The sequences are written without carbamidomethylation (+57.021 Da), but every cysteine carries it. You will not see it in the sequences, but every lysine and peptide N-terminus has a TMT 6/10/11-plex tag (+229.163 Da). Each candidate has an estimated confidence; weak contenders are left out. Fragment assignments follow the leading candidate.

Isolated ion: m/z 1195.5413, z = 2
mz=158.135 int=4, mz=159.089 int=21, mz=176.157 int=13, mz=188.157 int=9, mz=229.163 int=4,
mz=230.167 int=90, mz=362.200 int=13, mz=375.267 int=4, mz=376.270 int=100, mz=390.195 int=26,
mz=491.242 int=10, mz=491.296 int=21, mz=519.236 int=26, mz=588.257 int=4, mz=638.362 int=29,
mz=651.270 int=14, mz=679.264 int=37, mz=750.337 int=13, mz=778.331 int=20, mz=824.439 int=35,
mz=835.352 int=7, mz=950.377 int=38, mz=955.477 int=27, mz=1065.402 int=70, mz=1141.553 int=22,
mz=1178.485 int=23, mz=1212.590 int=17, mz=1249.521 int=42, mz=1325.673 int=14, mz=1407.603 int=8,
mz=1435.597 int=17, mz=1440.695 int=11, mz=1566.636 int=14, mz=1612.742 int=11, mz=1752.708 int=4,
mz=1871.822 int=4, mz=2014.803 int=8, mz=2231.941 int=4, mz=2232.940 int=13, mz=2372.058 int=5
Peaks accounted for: y1 +K = 376.270, y2 +D = 491.296, y3 +F = 638.362, y4 +W = 824.439, y5 +M = 955.477, y6 +W = 1141.553, y7 +A = 1212.590, y8 +I = 1325.673, y9 +D = 1440.695, y11 +GD = 1612.742, b1 +C = 390.195, b2 +E = 519.236, b3 +C = 679.264, b4 +V = 778.331, b5 +G = 835.352, b6 +D = 950.377, b7 +D = 1065.402, b8 +I = 1178.485, b9 +A = 1249.521, b10 +W = 1435.597, b11 +M = 1566.636, b12 +W = 1752.708, b14 +FD = 2014.803, a1 = 362.200, a2 = 491.242, a3 = 651.270, a4 = 750.337, a10 = 1407.603, imm W = 159.089, tag ion = 230.167
ID: CECVGDDIAWMWFDK, 90%
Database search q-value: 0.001

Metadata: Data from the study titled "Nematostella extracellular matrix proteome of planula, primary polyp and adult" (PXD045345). Taxon: Nematostella vectensis. Proteolysis was carried out with trypsin. Acquisition was done on Q Exactive.